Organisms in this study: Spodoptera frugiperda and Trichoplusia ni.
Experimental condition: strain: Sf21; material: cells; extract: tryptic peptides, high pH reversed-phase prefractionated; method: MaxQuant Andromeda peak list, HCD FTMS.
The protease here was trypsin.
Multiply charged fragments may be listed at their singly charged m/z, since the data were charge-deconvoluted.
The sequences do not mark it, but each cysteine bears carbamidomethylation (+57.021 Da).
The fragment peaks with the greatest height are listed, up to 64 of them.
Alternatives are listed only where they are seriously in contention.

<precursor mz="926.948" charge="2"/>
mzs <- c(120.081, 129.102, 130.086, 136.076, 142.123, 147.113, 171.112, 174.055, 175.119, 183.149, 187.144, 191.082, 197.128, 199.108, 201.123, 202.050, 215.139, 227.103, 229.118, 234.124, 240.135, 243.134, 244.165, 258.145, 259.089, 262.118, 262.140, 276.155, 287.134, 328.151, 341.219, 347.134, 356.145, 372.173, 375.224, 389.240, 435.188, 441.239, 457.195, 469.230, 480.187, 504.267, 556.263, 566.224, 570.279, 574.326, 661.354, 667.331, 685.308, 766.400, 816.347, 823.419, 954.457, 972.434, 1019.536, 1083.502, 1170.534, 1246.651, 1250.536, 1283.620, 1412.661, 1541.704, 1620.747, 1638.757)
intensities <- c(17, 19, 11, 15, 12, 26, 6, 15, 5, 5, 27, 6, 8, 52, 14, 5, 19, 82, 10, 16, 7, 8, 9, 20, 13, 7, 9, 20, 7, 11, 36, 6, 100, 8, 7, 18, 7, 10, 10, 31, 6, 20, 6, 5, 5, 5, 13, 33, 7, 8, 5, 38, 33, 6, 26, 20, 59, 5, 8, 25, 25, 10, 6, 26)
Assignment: ITPEELSEMGVYDIEK
Confidence in the match: possible
Other possibilities: LTPEELSEMGVYDIEK (possible)
Peak labels for the leading candidate:
| m/z | ion |
|---|---|
| 356.145 | PEE internal |
| 227.103 | PE internal |
| 1170.534 | y10 |
| 199.108 | TP internal |
| 823.419 | y7 |
| 954.457 | y8 |
| 667.331 | y5 |
| 469.230 | PEEL internal |
| 187.144 | a2 |
| 1638.757 | y14 |
| 147.113 | y1 |
| 1412.661 | y12 |
| 1283.620 | y11 |
| 1083.502 | y9 |
| 276.155 | y2 |
| 504.267 | y4 |
| 258.145 | y2-18 |
| 129.102 | y1-18 |
| 215.139 | b2 |
| 389.240 | y3 |
| 136.076 | imm Y |
| 201.123 | LS internal |
| 130.086 | y1-17 |
| 328.151 | TPE internal |
| 441.239 | b4 |
| 229.118 | DI internal |
| 1541.704 | y13 |
| 457.195 | TPEE internal |
| 766.400 | y6 |
| 243.134 | EL internal |
| 197.128 | b2-18 |
| 685.308 | PEELSE internal |
| 435.188 | GVYD internal |
| 556.263 | PEELS internal |
| 1620.747 | y14-18 |
| 171.112 | TP-28 internal |
| 570.279 | b5 |